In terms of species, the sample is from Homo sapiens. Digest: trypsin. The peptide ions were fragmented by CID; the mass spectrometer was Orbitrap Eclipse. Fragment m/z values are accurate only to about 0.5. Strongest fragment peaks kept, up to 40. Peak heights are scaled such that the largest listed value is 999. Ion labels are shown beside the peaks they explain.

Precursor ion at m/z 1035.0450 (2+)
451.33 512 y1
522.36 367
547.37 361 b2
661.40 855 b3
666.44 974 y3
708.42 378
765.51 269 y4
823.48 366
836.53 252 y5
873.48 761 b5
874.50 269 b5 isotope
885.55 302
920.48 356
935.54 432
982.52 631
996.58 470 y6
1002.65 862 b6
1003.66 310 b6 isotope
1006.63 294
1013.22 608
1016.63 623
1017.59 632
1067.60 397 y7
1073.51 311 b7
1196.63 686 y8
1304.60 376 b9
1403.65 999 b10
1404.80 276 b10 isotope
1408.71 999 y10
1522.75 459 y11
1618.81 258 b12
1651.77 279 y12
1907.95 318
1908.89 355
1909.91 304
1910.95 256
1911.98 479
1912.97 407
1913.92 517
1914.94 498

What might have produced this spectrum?
[+304.2071]-LENPDEAC[+57.0215]AVSQK[+304.2071]
Match confidence: 0.99

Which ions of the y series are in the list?
y1, y3, y4, y5, y6, y7, y8, y10, y11 and y12.

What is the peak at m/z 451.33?
That's y1 at m/z 451.33, in other words the last residue (K), charge 1+.

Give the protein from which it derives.
E3 ubiquitin-protein ligase UBR4 (UBR4, Q5T4S7), residues 115 to 127.